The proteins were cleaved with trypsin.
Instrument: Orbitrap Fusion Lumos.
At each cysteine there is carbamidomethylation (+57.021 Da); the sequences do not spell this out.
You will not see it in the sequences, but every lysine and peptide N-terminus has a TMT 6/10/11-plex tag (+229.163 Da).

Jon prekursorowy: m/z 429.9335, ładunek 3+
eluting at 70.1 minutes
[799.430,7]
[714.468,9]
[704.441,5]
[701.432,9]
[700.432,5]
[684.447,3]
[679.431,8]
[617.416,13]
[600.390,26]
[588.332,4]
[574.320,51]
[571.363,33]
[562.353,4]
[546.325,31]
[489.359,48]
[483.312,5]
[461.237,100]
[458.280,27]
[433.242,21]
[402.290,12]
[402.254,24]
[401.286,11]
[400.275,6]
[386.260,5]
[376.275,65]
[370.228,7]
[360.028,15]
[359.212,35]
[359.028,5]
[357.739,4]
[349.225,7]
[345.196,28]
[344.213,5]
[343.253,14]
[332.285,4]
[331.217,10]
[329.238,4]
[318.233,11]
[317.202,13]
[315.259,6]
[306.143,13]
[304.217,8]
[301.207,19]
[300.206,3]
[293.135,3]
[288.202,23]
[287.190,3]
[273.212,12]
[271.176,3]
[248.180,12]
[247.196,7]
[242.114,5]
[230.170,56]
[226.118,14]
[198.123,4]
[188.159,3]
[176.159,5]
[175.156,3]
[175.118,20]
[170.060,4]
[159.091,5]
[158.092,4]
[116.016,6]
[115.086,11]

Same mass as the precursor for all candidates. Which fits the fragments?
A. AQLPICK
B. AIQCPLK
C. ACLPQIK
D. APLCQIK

The peptide is ACLPQIK (C). For the b and y ions, the match counts are 2 for A, 4 for B, 9 for C and 5 for D.

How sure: 99%
Fragment annotation:
461.237	b2
376.275	y1
230.170	cleaved tag
574.320	b3
489.359	y2
546.325	a3
600.390	y3-NH3
433.242	a2
301.207	b1
226.118	int PQ
617.416	y3
273.212	a1
714.468	y4
349.225	y4-NH3++
799.430	b5
357.739	y4++
198.123	int PQ-CO